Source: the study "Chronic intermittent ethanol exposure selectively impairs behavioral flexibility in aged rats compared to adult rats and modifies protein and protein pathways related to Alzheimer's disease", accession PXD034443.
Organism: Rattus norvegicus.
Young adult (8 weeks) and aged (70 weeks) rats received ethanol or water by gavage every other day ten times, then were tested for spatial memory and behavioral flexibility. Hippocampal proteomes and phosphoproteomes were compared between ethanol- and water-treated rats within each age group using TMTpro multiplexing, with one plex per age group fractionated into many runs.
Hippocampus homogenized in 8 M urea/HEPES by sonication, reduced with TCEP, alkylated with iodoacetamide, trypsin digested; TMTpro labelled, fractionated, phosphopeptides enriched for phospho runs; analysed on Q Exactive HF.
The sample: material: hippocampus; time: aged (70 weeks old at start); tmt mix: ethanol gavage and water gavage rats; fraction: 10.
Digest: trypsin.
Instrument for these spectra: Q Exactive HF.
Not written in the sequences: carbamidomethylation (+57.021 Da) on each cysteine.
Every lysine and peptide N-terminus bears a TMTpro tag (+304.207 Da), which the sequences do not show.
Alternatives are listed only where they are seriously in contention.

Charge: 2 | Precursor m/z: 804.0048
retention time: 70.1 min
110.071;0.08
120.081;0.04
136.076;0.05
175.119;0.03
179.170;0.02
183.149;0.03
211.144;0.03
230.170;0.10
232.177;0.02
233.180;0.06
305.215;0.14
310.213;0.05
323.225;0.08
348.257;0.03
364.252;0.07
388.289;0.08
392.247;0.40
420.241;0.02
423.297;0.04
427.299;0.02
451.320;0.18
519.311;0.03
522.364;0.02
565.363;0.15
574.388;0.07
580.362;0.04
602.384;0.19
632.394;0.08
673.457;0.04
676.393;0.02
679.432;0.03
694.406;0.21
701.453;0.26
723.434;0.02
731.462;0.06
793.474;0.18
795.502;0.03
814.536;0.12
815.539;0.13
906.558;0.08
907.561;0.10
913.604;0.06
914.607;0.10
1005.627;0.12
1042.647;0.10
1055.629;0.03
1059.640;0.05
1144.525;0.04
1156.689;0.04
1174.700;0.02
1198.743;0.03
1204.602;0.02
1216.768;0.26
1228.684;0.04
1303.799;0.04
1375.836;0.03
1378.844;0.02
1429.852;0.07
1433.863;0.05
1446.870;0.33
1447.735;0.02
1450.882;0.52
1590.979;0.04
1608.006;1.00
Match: SPIVLVENK (secure, 99%)
Chemical formula: C61[13C]14H129N13[15N]4O20
Calculated mass: 1605.9951 Da
Share of listed intensity explained: 40%
From protein: Protein prenyltransferase alpha subunit repeat containing 1 (Ptar1, D3ZWG9)
Neutral mass: 1605.995 Da
Residues whose order the peaks leave open: P2-I3
Identified fragments: [(451.320, "y1"), (565.363, "y2"), (694.406, "y3"), (793.474, "y4"), (906.558, "y5"), (1005.627, "y6"), (392.247, "b1"), (602.384, "b3"), (701.453, "b4"), (814.536, "b5"), (913.604, "b6"), (1042.647, "b7"), (1156.689, "b8"), (676.393, "y3-H2O"), (1198.743, "y8-NH3"), (364.252, "a1"), (574.388, "a3"), (673.457, "a4"), (310.213, "internal PIV"), (423.297, "internal PIVL"), (522.364, "internal PIVLV"), (305.215, "whole tag")]